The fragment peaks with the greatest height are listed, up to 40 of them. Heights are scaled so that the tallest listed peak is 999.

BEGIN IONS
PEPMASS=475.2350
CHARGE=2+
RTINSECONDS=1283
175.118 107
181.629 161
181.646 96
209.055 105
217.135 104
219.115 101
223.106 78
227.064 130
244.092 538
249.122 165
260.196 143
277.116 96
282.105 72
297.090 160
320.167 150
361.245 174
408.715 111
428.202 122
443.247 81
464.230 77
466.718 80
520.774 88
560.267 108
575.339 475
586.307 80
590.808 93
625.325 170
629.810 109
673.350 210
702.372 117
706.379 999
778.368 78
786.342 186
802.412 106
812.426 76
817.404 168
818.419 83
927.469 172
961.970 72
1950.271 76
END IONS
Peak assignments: y2 = 260.196; y3 = 361.245; y5 = 575.339; y6 = 706.379; b2 = 244.092; y7-17 = 817.404; y7-18^2 = 408.715; b2-17 = 227.064; parent-17^2 = 466.718
Matches:
#1 DQMVDTLK (95%)
Modifications: none
Elemental formula: C39H68N10O15S
Theoretical neutral mass: 948.4586 Da
Share of listed intensity explained: 45%
Backbone bonds with an ion: 4 of 7
Protein match: 1-acyl-sn-glycerol-3-phosphate acyltransferase (SLC1, P33333)
Residues: 236-243
Organism: Saccharomyces cerevisiae
Measured neutral mass: 948.455 Da
Order not shown by the fragments: D1-Q2, V4-D5, L7-K8

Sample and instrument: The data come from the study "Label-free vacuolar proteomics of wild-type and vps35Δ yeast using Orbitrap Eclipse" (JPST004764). Sample: Saccharomyces cerevisiae. The study asks which proteins, especially retromer cargoes, accumulate in the vacuole when the retromer subunit Vps35 is missing. Vacuoles were isolated from wild-type and vps35 deletion budding yeast grown to stationary phase and compared by label-free proteomics. The sample: strain: BY4741; material: isolated vacuoles; genotype: vps35 deletion; time: stationary phase. The proteins were cleaved with trypsin. Run on Orbitrap Eclipse, fragmented with HCD.